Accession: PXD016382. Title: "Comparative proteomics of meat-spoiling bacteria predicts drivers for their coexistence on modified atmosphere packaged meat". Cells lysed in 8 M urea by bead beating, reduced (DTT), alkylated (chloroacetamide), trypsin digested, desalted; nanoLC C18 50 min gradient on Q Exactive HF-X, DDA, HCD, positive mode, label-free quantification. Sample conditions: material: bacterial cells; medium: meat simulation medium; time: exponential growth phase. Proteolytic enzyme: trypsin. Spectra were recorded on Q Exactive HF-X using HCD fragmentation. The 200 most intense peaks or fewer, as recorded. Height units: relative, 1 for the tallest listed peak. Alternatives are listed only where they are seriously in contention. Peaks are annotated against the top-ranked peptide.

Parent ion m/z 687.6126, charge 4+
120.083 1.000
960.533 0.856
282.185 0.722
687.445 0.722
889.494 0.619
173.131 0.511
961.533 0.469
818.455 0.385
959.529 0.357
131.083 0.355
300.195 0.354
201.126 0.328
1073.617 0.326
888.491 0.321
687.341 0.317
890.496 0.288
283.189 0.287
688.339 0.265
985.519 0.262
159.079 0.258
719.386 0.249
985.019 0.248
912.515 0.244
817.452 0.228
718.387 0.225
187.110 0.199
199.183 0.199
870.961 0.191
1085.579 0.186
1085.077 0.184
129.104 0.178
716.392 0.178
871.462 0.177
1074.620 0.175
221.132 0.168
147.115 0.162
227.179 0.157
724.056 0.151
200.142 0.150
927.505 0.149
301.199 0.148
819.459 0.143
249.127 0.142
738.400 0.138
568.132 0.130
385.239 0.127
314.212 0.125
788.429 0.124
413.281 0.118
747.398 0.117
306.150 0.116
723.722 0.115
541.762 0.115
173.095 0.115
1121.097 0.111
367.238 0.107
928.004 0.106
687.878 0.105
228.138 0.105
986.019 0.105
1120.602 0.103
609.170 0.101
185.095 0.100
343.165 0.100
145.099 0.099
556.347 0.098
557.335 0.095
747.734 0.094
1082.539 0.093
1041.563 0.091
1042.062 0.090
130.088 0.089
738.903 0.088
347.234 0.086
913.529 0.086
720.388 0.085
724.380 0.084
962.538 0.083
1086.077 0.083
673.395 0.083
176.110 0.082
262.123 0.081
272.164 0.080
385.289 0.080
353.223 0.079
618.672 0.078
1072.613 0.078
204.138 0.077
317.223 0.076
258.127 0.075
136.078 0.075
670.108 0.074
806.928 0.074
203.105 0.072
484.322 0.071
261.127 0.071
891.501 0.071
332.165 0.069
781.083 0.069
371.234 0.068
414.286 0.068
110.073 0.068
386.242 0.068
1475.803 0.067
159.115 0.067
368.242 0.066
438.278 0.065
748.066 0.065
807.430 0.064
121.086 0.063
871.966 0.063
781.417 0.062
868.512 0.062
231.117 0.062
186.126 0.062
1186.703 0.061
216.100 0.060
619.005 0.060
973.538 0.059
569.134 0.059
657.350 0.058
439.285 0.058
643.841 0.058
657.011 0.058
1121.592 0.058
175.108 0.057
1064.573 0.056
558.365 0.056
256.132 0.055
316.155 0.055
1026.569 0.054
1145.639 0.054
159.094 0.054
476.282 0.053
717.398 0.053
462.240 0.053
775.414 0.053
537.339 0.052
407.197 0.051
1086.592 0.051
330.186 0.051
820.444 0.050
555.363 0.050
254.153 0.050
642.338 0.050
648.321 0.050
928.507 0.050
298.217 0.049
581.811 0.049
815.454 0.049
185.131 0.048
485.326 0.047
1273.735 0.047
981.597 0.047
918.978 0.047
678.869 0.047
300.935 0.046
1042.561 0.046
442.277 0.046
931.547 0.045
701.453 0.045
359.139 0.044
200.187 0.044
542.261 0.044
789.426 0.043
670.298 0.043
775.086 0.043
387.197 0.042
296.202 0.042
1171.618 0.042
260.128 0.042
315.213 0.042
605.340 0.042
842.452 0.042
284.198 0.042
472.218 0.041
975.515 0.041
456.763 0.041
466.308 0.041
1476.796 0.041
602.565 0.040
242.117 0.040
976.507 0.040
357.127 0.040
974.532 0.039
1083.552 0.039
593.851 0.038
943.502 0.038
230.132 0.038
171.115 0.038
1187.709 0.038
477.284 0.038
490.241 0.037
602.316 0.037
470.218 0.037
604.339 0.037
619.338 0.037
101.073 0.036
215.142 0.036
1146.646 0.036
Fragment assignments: 147.115 = y1; 204.138 = y2; 317.223 = y3; 159.115 = y3 2+; 558.365 = y5; 673.395 = y6; 788.429 = y7; 973.538 = y9; 1475.803 = y13; 738.400 = y13 2+; 806.928 = y14 2+; 842.452 = y15 2+; 870.961 = y16 2+; 927.505 = y17 2+; 618.672 = y17 3+; 985.019 = y18 2+; 657.011 = y18 3+; 1041.563 = y19 2+; 1085.077 = y20 2+; 723.722 = y20 3+; 1120.602 = y21 2+; 747.398 = y21 3+; 781.083 = y22 3+; 159.079 = b2; 306.150 = b3; 407.197 = b4; 129.104 = y1-H2O; 130.088 = y1-NH3; 186.126 = y2-H2O; 187.110 = y2-NH3; 300.195 = y3-NH3; 490.241 = b5-H2O; 131.083 = a2; 242.117 = int(TAS-H2O); 254.153 = int(ASI-H2O); 260.128 = int(TAS); 272.164 = int(ASI); 316.155 = int(SID); 101.073 = imm Q; 110.073 = imm H; 120.083 = imm F; 136.078 = imm Y; 121.086 = imm F iso1; 301.199 = y3-NH3 iso1; 619.005 = y17 3+ iso1; 619.338 = y17 3+ iso2; 657.350 = y18 3+ iso1; 724.056 = y20 3+ iso1; 738.903 = y13 2+ iso1; 747.734 = y21 3+ iso1; 748.066 = y21 3+ iso2; 781.417 = y22 3+ iso1; 789.426 = y7 iso1; 807.430 = y14 2+ iso1; 871.462 = y16 2+ iso1; 871.966 = y16 2+ iso2; 928.004 = y17 2+ iso1; 928.507 = y17 2+ iso2; 974.532 = y9 iso1; 985.519 = y18 2+ iso1; 986.019 = y18 2+ iso2; 1042.062 = y19 2+ iso1; 1042.561 = y19 2+ iso2; 1085.579 = y20 2+ iso1; 1086.077 = y20 2+ iso2; 1121.097 = y21 2+ iso1; 1121.592 = y21 2+ iso2; 1476.796 = y13 iso1
Proposed peptide: SAFTTASIDLGAHPEYLGKN[+0.9840]DIQLGK (confident, 98%)
Modified residues: deamidation on N20
Molecular formula: C122H191N31O41
Share of listed intensity explained: 34%
Bonds covered: 19 of 25
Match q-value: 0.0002
Species: Carnobacterium divergens
Observed mass: 2746.421 Da
Residues whose order the peaks leave open: S1-A2, P14-L17, G18-K19, I22-Q23